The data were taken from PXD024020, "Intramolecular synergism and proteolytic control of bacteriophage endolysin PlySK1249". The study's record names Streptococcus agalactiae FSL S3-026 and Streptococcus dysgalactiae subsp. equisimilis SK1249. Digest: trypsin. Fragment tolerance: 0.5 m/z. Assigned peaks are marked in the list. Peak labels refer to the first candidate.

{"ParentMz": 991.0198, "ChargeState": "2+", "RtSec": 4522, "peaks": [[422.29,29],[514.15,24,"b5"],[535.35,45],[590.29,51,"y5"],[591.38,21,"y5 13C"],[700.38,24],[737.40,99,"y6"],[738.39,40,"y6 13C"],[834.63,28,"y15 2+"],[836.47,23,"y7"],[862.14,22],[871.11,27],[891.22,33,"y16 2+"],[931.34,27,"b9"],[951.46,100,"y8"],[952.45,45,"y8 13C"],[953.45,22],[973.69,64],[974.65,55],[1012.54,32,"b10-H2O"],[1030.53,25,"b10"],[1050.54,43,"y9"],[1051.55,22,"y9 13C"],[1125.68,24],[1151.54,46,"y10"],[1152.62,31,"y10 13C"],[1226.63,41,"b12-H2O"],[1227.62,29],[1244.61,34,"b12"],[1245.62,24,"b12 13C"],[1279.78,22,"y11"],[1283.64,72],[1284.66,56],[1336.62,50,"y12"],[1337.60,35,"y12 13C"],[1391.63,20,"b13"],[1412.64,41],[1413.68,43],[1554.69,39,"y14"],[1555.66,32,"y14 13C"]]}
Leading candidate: SILISMGQTVDVFDTNIK
Match probability: 0.99
Runners-up: none
Modified residues: none
Calculated monoisotopic mass: 1980.0238 Da
Matched intensity: 64%
Cleavages seen: 12 of 17
Source protein: Transcription termination/antitermination protein NusG (nusG, R4ZAI3)
Residues: 112-129
Protein's organism: Streptococcus agalactiae
Observed mass: 1980.025 Da